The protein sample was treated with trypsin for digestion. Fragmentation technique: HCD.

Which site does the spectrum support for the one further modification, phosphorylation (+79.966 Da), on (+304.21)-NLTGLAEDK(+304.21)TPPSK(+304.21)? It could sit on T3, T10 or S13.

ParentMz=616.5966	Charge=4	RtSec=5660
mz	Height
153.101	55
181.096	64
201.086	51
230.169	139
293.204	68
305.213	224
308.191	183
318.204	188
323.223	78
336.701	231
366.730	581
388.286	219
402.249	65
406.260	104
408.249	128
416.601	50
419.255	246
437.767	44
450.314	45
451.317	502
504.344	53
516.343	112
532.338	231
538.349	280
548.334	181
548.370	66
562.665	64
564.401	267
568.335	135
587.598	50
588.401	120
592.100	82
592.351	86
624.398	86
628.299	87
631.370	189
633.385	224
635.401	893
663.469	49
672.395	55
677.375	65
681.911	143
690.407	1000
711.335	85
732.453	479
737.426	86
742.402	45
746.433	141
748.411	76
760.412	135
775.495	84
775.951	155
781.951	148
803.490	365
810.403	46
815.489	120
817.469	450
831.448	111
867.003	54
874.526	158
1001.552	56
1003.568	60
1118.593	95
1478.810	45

Judged by y4++ at 366.730, y3+ at 635.401 and y4+ at 732.453, the fit is to T10 and not to S13. The ion evidence from b3+ at 633.385, b4+ at 690.407 and b5+ at 803.490 matches a modified T10 and not a modification on T3. Assigned site T10: (+304.21)-NLTGLAEDK(+304.21)T(+79.97)PPSK(+304.21).

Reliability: very high
Matched peaks: int AE at 201.086; intact tag at 305.213; y3++ at 318.204; y4++ at 366.730; y5-H3PO4++ at 408.249; b1+ at 419.255; y1+ at 451.317; a2+ at 504.344; b2+ at 532.338; y2+ at 538.349; int DK(+304.21) at 548.334; parent-H3PO4++++ at 592.100; parent-H3PO4++++ isotope at 592.351; y6-H3PO4++ at 624.398; b3+ at 633.385; y3+ at 635.401; b4-H2O+ at 672.395; int EDK(+304.21) at 677.375; y7-H3PO4++ at 681.911; b4+ at 690.407; y4+ at 732.453; y8-H3PO4++ at 746.433; int AEDK(+304.21) at 748.411; a5+ at 775.495; b9++ at 775.951; y9-H3PO4++ at 781.951; b5+ at 803.490; y5-H3PO4+ at 815.489; b10-H3PO4++ at 817.469; y11-H3PO4++ at 867.003; b6+ at 874.526; b7+ at 1003.568; b8+ at 1118.593